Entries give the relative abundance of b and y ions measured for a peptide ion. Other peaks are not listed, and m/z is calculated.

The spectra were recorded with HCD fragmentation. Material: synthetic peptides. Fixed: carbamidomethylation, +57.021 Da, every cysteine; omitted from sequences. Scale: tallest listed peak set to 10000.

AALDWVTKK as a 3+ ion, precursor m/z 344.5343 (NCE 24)
143.081   3000 b2
147.113   1000 y1
238.166   100 y4++
256.166   100 b3
275.208   700 y2
331.205   1500 y5++
376.255   2900 y3
388.719   2800 y6++
445.261   10000 y7++
475.324   2600 y4
480.779   6602 y8++
557.272   100 b5
661.403   4900 y5
776.430   7100 y6
889.514   200 y7

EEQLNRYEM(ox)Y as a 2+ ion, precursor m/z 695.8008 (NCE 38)
182.081   8438 y1
259.092   4375 b2
329.117   9062 y2
387.151   5938 b3
500.235   1250 b4
614.278   938 b5
770.379   8438 b6
891.367   10000 y6
933.442   4062 b7
1004.451   6875 y7
1062.485   9375 b8
1132.509   3125 y8

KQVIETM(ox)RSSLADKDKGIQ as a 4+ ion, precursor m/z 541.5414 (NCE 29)
147.076   7300 y1
257.161   476 b2
260.160   476 y2
344.703   1746 y6++
356.229   476 b3
402.217   793 y7++
437.735   635 y8++
445.277   476 y4
469.313   317 b4
494.277   317 y9++
522.603   1111 y14+++
537.793   10000 y10++
545.290   159 b9++
560.304   1746 y5
565.617   476 y15+++
573.630   159 b15+++
581.309   317 y11++
588.806   1111 b10++
598.356   476 b5
603.312   1904 y16+++
616.328   317 b16+++
635.335   793 b17+++
636.335   3809 y17+++
645.348   1587 b11++
673.030   4919 b18+++
679.021   2380 y18+++
680.866   793 b12++
688.399   635 y6
738.380   1270 b13++
783.401   476 y14++
803.426   793 y7
847.923   952 y15++
874.463   317 y8
904.465   952 y16++

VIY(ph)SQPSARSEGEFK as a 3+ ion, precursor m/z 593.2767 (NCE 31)
147.113   800 y1
213.160   1200 b2
294.181   1899 y2
456.189   600 b3
480.245   500 y4
505.749   100 y9++
543.221   100 b4
554.275   2700 y10++
609.288   300 y5
618.304   300 y11++
661.820   2200 y12++
671.280   200 b5
696.320   200 y6
783.335   10000 y13++
839.877   2200 y14++
852.421   100 y7
1010.490   200 y9
1107.543   1600 y10

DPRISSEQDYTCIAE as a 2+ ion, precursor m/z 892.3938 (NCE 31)
148.060   3799 y1
219.098   5898 y2
332.182   1400 y3
369.188   900 b3
457.222   2100 b8++
482.272   1300 b4
492.212   1500 y4
514.736   5801 b9++
569.304   1300 b5
593.260   800 y5
596.267   5400 b10++
646.791   4600 b11++
656.336   900 b6
726.807   1700 b12++
783.349   1200 b13++
785.379   2100 b7
818.867   700 b14++
913.437   10000 b8
1028.464   6802 b9
1191.528   3601 b10
1292.575   3101 b11
1452.606   3201 b12
1565.690   600 b13

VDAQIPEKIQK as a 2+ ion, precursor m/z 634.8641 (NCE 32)
147.113   700 y1
215.103   3101 b2
275.171   600 y2
286.140   1500 b3
371.727   300 y6++
388.255   800 y3
414.198   3701 b4
428.269   100 y7++
516.350   1000 y4
527.282   900 b5
527.816   800 y9++
585.330   500 y10++
645.393   300 y5
742.446   10000 y6
855.530   1700 y7
983.588   200 y8
994.557   200 b9
1054.625   300 y9
1169.652   200 y10

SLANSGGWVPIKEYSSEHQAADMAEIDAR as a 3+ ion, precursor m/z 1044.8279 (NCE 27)
175.119   1489 y1
201.123   1915 b2
246.156   8511 y2
272.160   1489 b3
386.203   1064 b4
473.235   851 b5
664.307   3403 y12++
674.347   1064 y6
772.344   1064 y14++
773.358   1489 b8
805.387   3403 y7
815.860   1064 y15++
872.426   1277 b9
920.414   1915 y8
971.968   1489 b18++
991.451   2340 y9
1025.960   1064 y18++
1035.998   5747 b19++
1062.488   4468 y10
1071.516   1702 b20++
1131.029   10000 y20++
1180.563   1915 y21++
1190.547   3618 y11
1265.587   1277 b24++
1330.624   2979 y24++
1431.162   1064 y26++
1456.649   1064 y13

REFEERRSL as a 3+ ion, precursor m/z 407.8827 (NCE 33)
132.102   800 y1
219.134   400 y2
266.172   2700 y4++
286.151   5601 b2
330.693   10000 y5++
375.235   1000 y3
395.214   200 y6++
424.206   1000 b6++
433.219   5400 b3
468.749   1801 y7++
502.257   800 b7++
531.336   200 y4
533.270   2700 y8++
545.773   400 b8++
562.262   8701 b4
691.305   1600 b5
847.406   200 b6

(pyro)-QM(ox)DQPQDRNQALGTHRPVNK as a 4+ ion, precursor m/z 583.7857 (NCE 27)
259.075   1300 b2
374.102   700 b3
454.757   100 y8++
497.615   200 y13+++
502.160   600 b4
511.299   200 y9++
535.957   400 y14+++
546.817   400 y10++
578.643   300 y15+++
610.994   10000 y16+++
620.754   100 b10++
653.680   300 y17+++
692.023   1000 y18+++
908.506   100 y8

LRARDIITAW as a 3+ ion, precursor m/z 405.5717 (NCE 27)
205.097   3999 y1
276.134   600 y2
306.682   2900 b5++
363.224   700 b6++
419.767   900 b7++
470.290   5898 b8++
505.809   10000 b9++
612.358   100 b5
939.573   100 b8